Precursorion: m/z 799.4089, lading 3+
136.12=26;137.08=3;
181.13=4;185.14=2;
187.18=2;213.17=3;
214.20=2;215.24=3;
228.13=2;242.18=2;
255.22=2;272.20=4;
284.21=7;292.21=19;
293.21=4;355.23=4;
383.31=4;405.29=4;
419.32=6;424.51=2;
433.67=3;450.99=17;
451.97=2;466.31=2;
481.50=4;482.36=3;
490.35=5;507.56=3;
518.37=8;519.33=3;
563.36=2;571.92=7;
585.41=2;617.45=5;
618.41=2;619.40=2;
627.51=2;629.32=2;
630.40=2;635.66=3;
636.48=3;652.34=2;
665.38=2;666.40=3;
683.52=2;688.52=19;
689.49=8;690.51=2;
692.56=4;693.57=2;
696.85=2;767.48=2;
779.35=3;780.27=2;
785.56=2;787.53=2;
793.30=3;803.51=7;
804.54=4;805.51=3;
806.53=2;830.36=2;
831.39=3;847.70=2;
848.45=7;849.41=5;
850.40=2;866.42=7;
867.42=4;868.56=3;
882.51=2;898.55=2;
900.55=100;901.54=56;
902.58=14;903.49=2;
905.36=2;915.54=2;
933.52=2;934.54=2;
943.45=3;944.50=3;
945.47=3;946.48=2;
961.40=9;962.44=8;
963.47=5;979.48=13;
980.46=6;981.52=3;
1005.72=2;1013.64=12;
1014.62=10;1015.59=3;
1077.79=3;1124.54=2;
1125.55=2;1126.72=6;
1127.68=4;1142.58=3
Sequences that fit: {"LTM[Oxidation]STDNSIYQLLPDAVVFPR": "almost certain"}
PTMs: oxidation on M3; Matched intensity: 60%; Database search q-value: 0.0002; Order not fixed by the main ion series: L1-T2, M3-D6, P20-R21
Peaks accounted for:
136.12	Y immonium
215.24	b2
272.20	y2
419.32	y3
450.99	y8 2+
518.37	y4
519.33	y4 isotope
617.45	y5
618.41	y5 isotope
665.38	b6
688.52	y6
689.49	y6 isotope
779.35	b7
780.27	b7 isotope
803.51	y7
804.54	y7 isotope
848.45	b8-H2O
866.42	b8
867.42	b8 isotope
900.55	y8
901.54	y8 isotope
961.40	b9-H2O
979.48	b9
980.46	b9 isotope
1013.64	y9
1124.54	b10-H2O
1126.72	y10
1127.68	y10 isotope
1142.58	b10

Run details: Protein digestion was performed with trypsin. Acquisition: HCD on Orbitrap Fusion. MS2 resolution: low (0.5 m/z tolerance).